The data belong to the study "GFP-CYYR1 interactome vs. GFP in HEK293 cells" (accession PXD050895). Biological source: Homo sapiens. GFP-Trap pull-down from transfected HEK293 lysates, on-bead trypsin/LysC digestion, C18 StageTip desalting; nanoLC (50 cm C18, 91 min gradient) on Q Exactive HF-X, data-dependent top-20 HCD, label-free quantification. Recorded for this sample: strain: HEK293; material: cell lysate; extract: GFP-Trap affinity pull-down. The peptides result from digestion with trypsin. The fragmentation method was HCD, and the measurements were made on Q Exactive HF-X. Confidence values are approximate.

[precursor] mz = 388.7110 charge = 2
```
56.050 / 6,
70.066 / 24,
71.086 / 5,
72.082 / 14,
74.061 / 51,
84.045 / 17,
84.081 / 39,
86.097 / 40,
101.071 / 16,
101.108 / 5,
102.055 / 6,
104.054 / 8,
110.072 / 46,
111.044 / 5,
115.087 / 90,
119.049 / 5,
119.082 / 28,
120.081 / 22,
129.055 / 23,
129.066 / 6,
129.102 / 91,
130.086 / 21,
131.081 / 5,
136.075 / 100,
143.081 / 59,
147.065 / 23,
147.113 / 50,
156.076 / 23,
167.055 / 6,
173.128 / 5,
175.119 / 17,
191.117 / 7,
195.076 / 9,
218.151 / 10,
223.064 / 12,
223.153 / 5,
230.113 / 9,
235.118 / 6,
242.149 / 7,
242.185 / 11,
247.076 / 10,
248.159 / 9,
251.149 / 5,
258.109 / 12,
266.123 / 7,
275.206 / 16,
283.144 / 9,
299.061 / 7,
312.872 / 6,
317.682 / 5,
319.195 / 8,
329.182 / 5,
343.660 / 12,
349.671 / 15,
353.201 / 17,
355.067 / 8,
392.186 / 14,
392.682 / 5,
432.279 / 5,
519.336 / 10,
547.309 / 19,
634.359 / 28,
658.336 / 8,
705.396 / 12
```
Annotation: 147.113: y1 +K; 218.151: y2 +A; 319.195: y3 +T; 432.279: y4 +L; 547.309: y5 +D; 230.113: b2 +TQ; 129.102: y1-18; 130.086: y1-17; 658.336: y6-17; 329.182: y6-18^2; 74.061: a1; 84.045: immonium Q-17; 84.081: immonium K-17; 86.097: immonium L/I; 101.071: immonium Q; 101.108: immonium K
Potential peptides:
1. TQDLTAK - 0.98
Calculated mass: 775.4076 Da; Mass error: -0.2 ppm; Intensity explained: 33%; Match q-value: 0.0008; Source protein: Ankyrin repeat and LEM domain-containing protein 2 (ANKLE2, Q86XL3); Protein's organism: Homo sapiens; Neutral mass: 775.407 Da